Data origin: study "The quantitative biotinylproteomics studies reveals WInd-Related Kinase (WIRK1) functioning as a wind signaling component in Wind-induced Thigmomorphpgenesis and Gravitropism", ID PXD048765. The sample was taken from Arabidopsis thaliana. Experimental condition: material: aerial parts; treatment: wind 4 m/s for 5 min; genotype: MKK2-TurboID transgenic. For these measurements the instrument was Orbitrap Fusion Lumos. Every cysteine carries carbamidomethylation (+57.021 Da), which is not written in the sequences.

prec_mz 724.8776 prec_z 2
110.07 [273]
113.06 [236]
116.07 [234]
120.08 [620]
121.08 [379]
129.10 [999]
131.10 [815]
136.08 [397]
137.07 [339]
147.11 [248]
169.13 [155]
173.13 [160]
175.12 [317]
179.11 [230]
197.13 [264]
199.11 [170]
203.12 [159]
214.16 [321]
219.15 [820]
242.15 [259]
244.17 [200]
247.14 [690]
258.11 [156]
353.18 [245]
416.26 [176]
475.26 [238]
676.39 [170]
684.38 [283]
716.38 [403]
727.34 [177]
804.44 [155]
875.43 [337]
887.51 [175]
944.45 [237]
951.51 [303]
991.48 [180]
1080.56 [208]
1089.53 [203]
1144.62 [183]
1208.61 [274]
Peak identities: none
Sequences that fit: no peptide assigned
Measured neutral mass: 1447.741 Da